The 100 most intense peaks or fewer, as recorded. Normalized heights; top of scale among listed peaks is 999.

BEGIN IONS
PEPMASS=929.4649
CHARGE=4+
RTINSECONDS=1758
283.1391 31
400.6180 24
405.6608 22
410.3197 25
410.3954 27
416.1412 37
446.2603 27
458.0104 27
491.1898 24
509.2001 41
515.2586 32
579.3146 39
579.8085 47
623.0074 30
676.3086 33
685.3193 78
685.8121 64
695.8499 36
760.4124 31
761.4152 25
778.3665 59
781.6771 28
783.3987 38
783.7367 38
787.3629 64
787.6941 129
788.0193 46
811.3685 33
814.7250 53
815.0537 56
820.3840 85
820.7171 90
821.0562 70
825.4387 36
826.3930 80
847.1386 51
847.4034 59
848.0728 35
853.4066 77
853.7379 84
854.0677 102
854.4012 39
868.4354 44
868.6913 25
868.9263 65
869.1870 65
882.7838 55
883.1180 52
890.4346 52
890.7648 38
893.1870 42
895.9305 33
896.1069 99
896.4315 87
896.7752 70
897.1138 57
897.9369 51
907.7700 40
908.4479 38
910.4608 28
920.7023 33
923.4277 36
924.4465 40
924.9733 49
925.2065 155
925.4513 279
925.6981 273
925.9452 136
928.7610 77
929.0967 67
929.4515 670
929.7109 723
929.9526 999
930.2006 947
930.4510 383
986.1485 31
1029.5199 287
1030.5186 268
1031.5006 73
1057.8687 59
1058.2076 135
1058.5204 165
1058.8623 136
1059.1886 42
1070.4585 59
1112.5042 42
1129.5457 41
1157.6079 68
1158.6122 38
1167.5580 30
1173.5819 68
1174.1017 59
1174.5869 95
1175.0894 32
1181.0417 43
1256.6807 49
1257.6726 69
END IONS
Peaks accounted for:
446.2603: y4
760.4124: y7
1029.5199: y10
515.2586: y10++
1157.6079: y11
579.3146: y11++
1256.6807: y12
1173.5819: y23++
825.4387: y24+++
1057.8687: y31+++
416.1412: b4
826.3930: b8
1070.4585: b10
685.3193: b13++
787.3629: b23+++
820.3840: b24+++
853.4066: b25+++
896.1069: b26+++
676.3086: b13-H2O++
924.9733: prec-H2O++++
925.2065: prec-NH3++++
761.4152: y7 iso1
787.6941: b23+++ iso1
820.7171: b24+++ iso1
821.0562: b24+++ iso2
853.7379: b25+++ iso1
854.0677: b25+++ iso2
854.4012: b25+++ iso3
925.4513: prec-NH3++++ iso1
925.6981: prec-NH3++++ iso2
925.9452: prec-NH3++++ iso3
1030.5186: y10 iso1
1058.2076: y31+++ iso1
1158.6122: y11 iso1
Proposed sequence: EDGNKPGKEDGNKPGKEDGNGVHVVKPGDTVNDIAK (probable, 90%)
PTMs: none | Chemical formula: C155H252N48O58 | Precursor error: +1.6 ppm | Intensity explained: 33% | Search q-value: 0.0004 | Protein match: Immunoglobulin G-binding protein A (spa, P38507) | Location: 393-428 | Protein's organism: Staphylococcus aureus | Precursor neutral mass: 3713.830 Da

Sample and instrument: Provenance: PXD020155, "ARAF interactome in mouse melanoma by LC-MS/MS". The sample comes from Mus musculus. The sample: strain: NRAS-mutated mouse melanoma cells; material: cultured melanoma cells; medium: HAM F-12 with 10% fetal bovine serum; extract: anti-ARAF immunoprecipitation, on-bead tryptic digest. The peptides result from digestion with trypsin. Fragmentation: HCD; instrument: Q Exactive HF-X.